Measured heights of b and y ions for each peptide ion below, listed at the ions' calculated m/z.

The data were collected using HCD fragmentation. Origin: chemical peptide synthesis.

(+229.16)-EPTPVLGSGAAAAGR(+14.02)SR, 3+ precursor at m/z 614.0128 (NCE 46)
175.119/9 [y1]
245.148/1 [y4++]
262.151/4 [y2]
280.667/1 [y5++]
316.185/1 [y6++]
351.704/4 [y7++]
359.213/75 [b1]
387.222/2 [y8++]
415.733/3 [y9++]
432.268/2 [y3]
456.266/12 [b2]
459.249/5 [y10++]
487.760/4 [y11++]
489.289/2 [y4]
544.302/9 [y12++]
557.313/100 [b3]
560.326/5 [y5]
593.836/1 [y13++]
631.363/4 [y6]
642.363/9 [y14++]
654.366/3 [b4]
692.886/1 [y15++]
702.401/5 [y7]
741.413/3 [y16++]
753.434/30 [b5]
773.438/1 [y8]
830.459/3 [y9]
866.518/2 [b6]
917.491/3 [y10]
923.540/2 [b7]
974.513/7 [y11]
1087.597/3 [y12]
1209.668/1 [b11]

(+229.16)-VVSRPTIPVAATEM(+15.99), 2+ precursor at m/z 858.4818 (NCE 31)
166.053/48 [y1]
295.096/17 [y2]
329.239/39 [b1]
396.144/22 [y3]
428.307/15 [b2]
467.181/9 [y4]
491.816/11 [b7++]
515.339/7 [b3]
538.218/9 [y5]
540.342/7 [b8++]
589.877/28 [b9++]
625.395/50 [b10++]
660.914/61 [b11++]
671.440/13 [b4]
711.438/59 [b12++]
734.339/22 [y7]
775.959/100 [b13++]
869.541/2 [b6]
982.625/28 [b7]
1178.746/11 [b9]
1249.783/9 [b10]
1320.820/11 [b11]
1387.725/2 [y13]
1421.868/2 [b12]

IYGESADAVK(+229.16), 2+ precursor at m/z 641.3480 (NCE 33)
277.155/23 [b2]
334.176/23 [b3]
376.276/100 [y1]
463.219/9 [b4]
475.344/51 [y2]
546.381/56 [y3]
584.806/8 [y9++]
661.408/66 [y4]
732.445/40 [y5]
819.477/58 [y6]
948.520/7 [y7]
1005.541/58 [y8]
1168.605/4 [y9]

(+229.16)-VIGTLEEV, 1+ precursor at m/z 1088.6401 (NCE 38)
329.239/100 [b1]
442.323/34 [b2]
499.344/31 [b3]
600.392/39 [b4]
713.476/13 [b5]
842.518/15 [b6]
971.561/6 [b7]

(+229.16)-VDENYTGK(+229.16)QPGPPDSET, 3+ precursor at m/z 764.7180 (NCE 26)
120.066/2 [y1]
548.220/2 [y5]
573.308/2 [b3]
645.273/24 [y6]
683.374/21 [b8++]
687.351/4 [b4]
702.294/3 [y7]
721.870/1 [y12++]
747.404/100 [b9++]
795.930/3 [b10++]
799.347/39 [y8]
824.441/29 [b11++]
850.414/4 [b5]
872.967/2 [b12++]
927.405/2 [y9]
951.462/2 [b6]
979.007/2 [b14++]

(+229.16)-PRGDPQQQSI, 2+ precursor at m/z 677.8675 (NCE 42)
132.102/9 [y1]
219.134/14 [y2]
376.716/4 [b5++]
440.746/25 [b6++]
483.324/8 [b2]
504.775/47 [b7++]
540.346/3 [b3]
568.804/22 [b8++]
612.320/6 [b9++]
655.372/100 [b4]
752.425/5 [b5]
880.484/27 [b6]
1008.542/18 [b7]